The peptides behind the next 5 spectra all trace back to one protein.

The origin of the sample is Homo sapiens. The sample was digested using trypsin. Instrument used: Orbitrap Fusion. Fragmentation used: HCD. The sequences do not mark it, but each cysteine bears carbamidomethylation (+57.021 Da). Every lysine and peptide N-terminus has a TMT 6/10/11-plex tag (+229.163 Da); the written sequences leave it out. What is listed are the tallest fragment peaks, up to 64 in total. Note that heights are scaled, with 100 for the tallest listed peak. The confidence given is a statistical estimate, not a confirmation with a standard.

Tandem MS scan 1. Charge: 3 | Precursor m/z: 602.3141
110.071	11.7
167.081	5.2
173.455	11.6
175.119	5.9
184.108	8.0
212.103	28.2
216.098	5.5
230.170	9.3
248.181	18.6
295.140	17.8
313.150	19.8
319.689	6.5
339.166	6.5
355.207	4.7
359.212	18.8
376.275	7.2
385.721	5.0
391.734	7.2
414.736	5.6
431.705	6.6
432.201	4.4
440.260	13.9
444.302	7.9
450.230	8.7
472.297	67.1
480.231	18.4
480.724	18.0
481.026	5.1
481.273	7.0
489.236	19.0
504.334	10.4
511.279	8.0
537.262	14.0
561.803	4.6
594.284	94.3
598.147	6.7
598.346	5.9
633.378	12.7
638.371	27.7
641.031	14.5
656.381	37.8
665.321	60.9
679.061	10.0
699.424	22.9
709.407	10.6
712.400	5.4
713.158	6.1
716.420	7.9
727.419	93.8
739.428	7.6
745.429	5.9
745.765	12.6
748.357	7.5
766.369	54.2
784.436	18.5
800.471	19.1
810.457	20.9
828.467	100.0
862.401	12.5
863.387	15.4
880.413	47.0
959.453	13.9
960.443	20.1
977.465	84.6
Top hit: ELPSATPNTAGSSSTR
Chance of being right: 99%
Other contenders: n/a
Annotation:
b6	828.467
y6	594.284
b5	727.419
y10	977.465
b2	472.297
y7	665.321
y8	766.369
y9	880.413
b4	656.381
int. PN	212.103
b4-H2O	638.371
a5	699.424
b6-H2O	810.457
y10-NH3	960.443
int. TPN	313.150
a6	800.471
y10++	489.236
b1	359.212
y10-H2O++	480.231
y10-NH3++	480.724
int. TPN-H2O	295.140
y9-NH3	863.387
y5	537.262
y10-H2O	959.453
y9-H2O	862.401
b5-H2O	709.407
tag ion	230.170
y4	450.230
int. PN-CO	184.108
a2	444.302
y8-H2O	748.357
y9-H2O++	431.705
y1	175.119
int. NT	216.098
y9-NH3++	432.201

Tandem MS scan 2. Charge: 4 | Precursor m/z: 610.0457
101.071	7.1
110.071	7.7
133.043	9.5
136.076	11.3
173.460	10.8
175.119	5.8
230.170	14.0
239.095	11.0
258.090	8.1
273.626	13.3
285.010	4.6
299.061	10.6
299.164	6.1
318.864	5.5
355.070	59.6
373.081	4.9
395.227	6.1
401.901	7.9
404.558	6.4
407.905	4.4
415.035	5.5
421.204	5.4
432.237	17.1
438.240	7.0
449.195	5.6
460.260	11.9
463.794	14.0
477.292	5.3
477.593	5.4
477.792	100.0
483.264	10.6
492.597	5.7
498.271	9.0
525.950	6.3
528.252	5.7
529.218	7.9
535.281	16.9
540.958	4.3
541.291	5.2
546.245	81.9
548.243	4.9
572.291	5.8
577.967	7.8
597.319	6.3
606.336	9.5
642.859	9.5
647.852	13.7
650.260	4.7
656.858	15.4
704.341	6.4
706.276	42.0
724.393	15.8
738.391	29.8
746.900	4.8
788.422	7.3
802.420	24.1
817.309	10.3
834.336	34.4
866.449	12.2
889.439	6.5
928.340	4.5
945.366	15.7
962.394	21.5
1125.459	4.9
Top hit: TEHKPCTYQQCPCNR
Chance of being right: 99%
Other contenders: n/a
Annotation:
b4++	477.792
y4	546.245
y5	706.276
y6	834.336
b8++	738.391
b9++	802.420
y7	962.394
b9+++	535.281
y7-NH3	945.366
b7++	656.858
tag ion	230.170
b7-H2O++	647.852
y4++	273.626
b10++	866.449
b2	460.260
imm Y	136.076
y6-NH3	817.309
b6++	606.336
imm C(cam)	133.043
int. PC	258.090
y4-NH3	529.218
b10+++	577.967
imm H	110.071
imm Q	101.071
b7+++	438.240
b6+++	404.558
b3	597.319
b3++	299.164
y1	175.119
b8+++	492.597
y3	449.195
b4+++	318.864
y8	1125.459
int. PCTYQ	650.260

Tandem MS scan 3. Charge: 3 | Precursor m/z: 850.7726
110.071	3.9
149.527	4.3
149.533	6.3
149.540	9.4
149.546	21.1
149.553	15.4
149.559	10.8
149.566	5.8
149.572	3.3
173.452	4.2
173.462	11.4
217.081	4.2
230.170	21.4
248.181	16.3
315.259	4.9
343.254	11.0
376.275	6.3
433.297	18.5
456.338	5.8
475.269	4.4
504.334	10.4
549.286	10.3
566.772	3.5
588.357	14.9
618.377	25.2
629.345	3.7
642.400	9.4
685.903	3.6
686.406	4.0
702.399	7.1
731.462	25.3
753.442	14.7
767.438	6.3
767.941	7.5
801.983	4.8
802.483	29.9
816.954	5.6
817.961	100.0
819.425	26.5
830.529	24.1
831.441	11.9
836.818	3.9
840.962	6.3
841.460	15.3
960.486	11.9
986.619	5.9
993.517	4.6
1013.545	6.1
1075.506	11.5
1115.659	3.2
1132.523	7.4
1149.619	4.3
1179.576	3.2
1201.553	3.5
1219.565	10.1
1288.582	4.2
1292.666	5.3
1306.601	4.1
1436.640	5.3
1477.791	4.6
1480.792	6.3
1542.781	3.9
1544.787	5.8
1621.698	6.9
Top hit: SSAINEEDGSSEEGVVINAGK
Chance of being right: 99%
Other contenders: n/a
Annotation:
y5	731.462
y4	618.377
y6	830.529
tag ion	230.170
y2	433.297
b4	588.357
b7	960.486
b6	831.441
b8	1075.506
y3	504.334
b10	1219.565
b9	1132.523
b5	702.399
b14	1621.698
y1	376.275
y8	986.619
b3	475.269
b11-H2O	1288.582
b11	1306.601
b10-H2O	1201.553
y9	1115.659

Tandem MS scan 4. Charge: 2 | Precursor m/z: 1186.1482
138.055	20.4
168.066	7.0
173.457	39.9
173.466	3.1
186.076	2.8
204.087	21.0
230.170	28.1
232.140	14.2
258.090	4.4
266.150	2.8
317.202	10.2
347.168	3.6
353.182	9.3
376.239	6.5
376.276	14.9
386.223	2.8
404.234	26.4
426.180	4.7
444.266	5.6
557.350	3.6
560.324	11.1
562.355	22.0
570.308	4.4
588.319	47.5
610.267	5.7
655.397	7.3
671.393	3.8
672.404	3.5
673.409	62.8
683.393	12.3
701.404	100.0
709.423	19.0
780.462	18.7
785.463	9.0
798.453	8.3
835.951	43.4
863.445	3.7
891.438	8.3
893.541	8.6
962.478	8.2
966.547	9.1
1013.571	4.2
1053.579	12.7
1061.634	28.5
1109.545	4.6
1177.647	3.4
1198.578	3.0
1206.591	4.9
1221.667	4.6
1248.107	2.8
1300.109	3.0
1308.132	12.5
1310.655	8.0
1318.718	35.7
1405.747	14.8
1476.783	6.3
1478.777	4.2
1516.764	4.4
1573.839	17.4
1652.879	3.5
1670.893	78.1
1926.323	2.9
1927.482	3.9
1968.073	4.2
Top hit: SSPSLPPASPCPALAFWK
Chance of being right: 99%
Other contenders: n/a
Annotation:
b5	701.404
y13	1670.893
a5	673.409
b4	588.319
y13++	835.951
y9	1318.718
y7	1061.634
tag ion	230.170
b2	404.234
y2	562.355
y3	709.423
y4	780.462
y12	1573.839
y1	376.276
y10	1405.747
b9	1053.579
b5-H2O	683.393
a4	560.324
b1	317.202
int. PPAS	353.182
b8	966.547
y5	893.541
b6	798.453
b11	1310.655
a2	376.239
y11	1476.783
int. PPASPC	610.267
int. PCPA	426.180
y8	1221.667
int. PC	258.090
b4-H2O	570.308
y16	1968.073
y13-H2O	1652.879
int. PPA	266.150
b2-H2O	386.223

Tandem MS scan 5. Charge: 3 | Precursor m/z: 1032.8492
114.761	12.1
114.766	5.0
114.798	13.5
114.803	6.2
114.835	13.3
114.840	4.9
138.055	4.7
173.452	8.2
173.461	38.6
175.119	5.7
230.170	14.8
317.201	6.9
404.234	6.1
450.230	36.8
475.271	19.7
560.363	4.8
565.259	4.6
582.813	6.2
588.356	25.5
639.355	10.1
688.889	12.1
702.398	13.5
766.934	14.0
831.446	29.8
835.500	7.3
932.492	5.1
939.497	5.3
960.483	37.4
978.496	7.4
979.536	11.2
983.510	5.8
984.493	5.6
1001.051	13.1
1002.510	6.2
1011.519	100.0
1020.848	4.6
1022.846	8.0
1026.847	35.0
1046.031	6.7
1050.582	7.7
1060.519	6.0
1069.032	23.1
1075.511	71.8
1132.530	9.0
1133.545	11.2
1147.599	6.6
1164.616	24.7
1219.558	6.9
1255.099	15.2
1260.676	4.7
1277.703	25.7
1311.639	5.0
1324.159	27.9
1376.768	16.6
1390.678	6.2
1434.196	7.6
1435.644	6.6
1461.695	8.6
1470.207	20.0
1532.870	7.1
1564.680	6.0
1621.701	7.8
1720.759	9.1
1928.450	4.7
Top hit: SSAINEEDGSSEEGVVINAGKDSTSR
Chance of being right: 99%
Other contenders: n/a
Annotation:
y18++	1011.519
b8	1075.511
b7	960.483
y4	450.230
prec-H2O+++	1026.847
b6	831.446
b22++	1324.159
y10	1277.703
b4	588.356
y9	1164.616
y19++	1069.032
b3	475.271
y11	1376.768
y22++	1255.099
tag ion	230.170
y13++	766.934
b5	702.398
y11++	688.889
y7	979.536
y20++	1133.545
y10++	639.355
b15	1720.759
b9	1132.530
b14	1621.701
y8	1050.582
y13	1532.870
b10	1219.558
b1	317.201
b12	1435.644
y9-NH3	1147.599
y18-H2O++	1002.510
y25++	1390.678
y9++	582.813
b2	404.234
b13	1564.680
y19-NH3++	1060.519
y1	175.119
y16++	939.497
a7	932.492
y23++	1311.639
a4	560.363
y10-NH3	1260.676
y5	565.259

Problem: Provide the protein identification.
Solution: Protein MENT (MENT, Q9BUN1).

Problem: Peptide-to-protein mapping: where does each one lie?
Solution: SSAINEEDGSSEEGVVINAGK (97-117), SSAINEEDGSSEEGVVINAGKDSTSR (97-122), ELPSATPNTAGSSSTR (123-138), TEHKPCTYQQCPCNR (243-257), SSPSLPPASPCPALAFWK (296-313).

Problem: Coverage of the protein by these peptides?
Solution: 75/341 residues (22%).